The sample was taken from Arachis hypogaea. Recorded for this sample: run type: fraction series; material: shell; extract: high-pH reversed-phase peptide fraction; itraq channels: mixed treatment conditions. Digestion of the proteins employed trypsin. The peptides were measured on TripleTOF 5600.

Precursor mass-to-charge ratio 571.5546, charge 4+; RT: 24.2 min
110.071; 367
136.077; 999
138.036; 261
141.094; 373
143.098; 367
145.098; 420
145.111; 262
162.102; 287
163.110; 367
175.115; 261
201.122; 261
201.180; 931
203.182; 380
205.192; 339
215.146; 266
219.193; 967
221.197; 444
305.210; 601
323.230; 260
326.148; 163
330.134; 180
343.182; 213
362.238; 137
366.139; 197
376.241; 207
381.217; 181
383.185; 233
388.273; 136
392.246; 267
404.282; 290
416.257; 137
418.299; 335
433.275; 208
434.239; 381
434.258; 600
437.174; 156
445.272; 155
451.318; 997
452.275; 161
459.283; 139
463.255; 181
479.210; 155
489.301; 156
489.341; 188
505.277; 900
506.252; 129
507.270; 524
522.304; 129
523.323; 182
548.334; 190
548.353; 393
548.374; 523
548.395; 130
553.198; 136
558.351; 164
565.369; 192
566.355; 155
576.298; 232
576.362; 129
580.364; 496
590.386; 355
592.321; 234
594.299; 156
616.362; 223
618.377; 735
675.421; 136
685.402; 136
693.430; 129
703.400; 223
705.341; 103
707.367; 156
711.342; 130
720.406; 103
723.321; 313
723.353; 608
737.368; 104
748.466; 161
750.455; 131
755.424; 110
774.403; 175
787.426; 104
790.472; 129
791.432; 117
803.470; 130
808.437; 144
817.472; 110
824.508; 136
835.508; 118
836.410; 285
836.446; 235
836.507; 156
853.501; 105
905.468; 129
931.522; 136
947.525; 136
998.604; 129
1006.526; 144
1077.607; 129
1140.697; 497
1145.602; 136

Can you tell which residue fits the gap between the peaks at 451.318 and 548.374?
Observed 97.056, residue mass 97.053, matched to proline (P).

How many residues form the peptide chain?
A total of 15 residues.

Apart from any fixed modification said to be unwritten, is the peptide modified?
Yes: an iTRAQ 8-plex tag on the N-terminus and an iTRAQ 8-plex tag on K15.

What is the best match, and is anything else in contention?
[+304.2054]-SDSELLGPNNQYLPK[+304.2054]
Chance of being right: 99%

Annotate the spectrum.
[(136.077, "imm(Y)"), (451.318, "y1"), (723.353, "b4"), (305.210, "whole tag"), (507.270, "b2"), (548.374, "y2"), (392.246, "b1"), (836.446, "b5"), (576.298, "b3-H2O"), (594.299, "b3"), (808.437, "a5"), (1006.526, "b7"), (824.508, "y4"), (931.522, "b6-H2O"), (705.341, "b4-H2O")]

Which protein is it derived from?
Mitogen-activated protein kinase (Ahy_B03g061716, A0A444ZRX3), residues 1016 to 1030 (other genes whose proteins hold it: 1).

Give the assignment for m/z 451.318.
The m/z 451.318 peak is y1, meaning the last residue (K), charge 1+.